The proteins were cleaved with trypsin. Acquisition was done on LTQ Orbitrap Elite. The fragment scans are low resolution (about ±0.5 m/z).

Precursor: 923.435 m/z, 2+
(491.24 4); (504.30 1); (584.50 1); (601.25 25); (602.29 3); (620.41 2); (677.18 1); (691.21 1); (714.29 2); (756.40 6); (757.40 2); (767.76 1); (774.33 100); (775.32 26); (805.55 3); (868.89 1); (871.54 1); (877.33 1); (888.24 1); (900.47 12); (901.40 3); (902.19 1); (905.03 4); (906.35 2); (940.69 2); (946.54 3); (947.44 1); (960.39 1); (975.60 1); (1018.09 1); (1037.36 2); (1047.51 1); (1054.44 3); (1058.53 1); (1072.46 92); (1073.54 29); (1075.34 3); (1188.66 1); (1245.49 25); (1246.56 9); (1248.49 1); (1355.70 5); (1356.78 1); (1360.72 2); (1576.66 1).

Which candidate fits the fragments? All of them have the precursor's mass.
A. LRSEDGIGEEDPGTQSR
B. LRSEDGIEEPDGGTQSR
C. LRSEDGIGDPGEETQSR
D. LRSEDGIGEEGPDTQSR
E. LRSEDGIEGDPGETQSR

E, namely LRSEDGIEGDPGETQSR. b and y ions matched to peaks: 9 for A, 10 for B, 10 for C, 10 for D and 14 for E.

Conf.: 0.99
Fragment assignments: 491.24 = y4, 601.25 = b5, 756.40 = y7-H2O, 774.33 = y7, 775.32 = y7 M+1, 900.47 = b8, 901.40 = b8 M+1, 946.54 = y9, 947.44 = y9 M+1, 1054.44 = b10-H2O, 1072.46 = b10, 1073.54 = b10 M+1, 1075.34 = y10, 1245.49 = y12, 1246.56 = y12 M+1, 1355.70 = b13, 1356.78 = b13 M+1, 1360.72 = y13